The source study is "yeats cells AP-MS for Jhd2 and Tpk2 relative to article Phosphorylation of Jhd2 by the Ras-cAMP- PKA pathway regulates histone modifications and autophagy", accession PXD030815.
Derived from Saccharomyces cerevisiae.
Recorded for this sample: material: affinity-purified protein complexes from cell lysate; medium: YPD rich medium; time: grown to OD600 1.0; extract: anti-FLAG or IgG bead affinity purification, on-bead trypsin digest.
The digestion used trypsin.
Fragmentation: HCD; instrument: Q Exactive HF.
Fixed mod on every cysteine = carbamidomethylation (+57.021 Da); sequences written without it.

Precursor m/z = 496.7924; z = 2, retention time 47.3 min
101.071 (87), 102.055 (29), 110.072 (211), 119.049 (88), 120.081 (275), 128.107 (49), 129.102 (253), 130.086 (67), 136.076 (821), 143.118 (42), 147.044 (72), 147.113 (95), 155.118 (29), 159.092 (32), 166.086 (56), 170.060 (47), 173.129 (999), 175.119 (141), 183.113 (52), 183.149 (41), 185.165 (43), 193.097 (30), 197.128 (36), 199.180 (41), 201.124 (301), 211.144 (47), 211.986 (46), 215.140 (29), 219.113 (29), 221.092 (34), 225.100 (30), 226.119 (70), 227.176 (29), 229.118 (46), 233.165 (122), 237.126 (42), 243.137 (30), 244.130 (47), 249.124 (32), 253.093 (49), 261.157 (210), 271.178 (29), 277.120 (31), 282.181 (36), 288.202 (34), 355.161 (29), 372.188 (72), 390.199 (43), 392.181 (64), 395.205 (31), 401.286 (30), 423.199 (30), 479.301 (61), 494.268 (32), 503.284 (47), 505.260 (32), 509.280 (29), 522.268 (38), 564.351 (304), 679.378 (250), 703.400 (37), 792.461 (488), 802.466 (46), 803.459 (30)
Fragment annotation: imm(Y) at 136.076, a2 at 173.129, y1 at 175.119, b2-H2O at 183.113, int. LI-CO at 199.180, b2 at 201.124, int. LI at 227.176, int. ID at 229.118, y2-NH3 at 271.178, y2 at 288.202, int. IDY at 392.181, y3 at 401.286, y4 at 564.351, y5 at 679.378, y6 at 792.461
Assignment: TVIDYLIR
Conf.: 99%
Modifications: none; Error: +0.0 ppm; Intensity explained: 55%; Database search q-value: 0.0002; Protein's organism: Saccharomyces cerevisiae; Termini: one end was not made by the enzyme; Order not fixed by the main ion series: T1-V2